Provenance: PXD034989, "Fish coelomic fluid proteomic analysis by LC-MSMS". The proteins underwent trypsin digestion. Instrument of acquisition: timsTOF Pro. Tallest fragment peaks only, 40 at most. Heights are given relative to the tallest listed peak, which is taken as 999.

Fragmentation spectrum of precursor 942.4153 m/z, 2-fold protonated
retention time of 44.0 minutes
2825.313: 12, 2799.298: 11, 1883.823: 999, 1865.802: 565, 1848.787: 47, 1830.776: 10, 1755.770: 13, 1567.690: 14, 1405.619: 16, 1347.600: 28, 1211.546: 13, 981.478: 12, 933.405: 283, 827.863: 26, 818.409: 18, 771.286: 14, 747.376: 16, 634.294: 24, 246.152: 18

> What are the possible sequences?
{"QTSYGHDNYALSWDAR": "very high, 99%"}

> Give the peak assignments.
mz,ion
246.152,y(2)
634.294,y(5)
747.376,y(6)
818.409,y(7)
827.863,y(14)^2+
933.405,precursor-H2O^2+
981.478,y(8)
1347.600,y(11)
1567.690,y(13)
1755.770,y(15)
1883.823,precursor

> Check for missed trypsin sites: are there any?
There are none.

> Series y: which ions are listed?
y2, y5, y6, y7, y8, y11, y13, y14 and y15.

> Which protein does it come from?
Uncharacterized LOC116054692 (LOC116054692, A0A8C9Y2M6, Sander lucioperca), residues 350 to 365.

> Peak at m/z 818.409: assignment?
The ion y(7) gives the peak at m/z 818.409; it corresponds to the last 7 residues (ALSWDAR), charge 1+.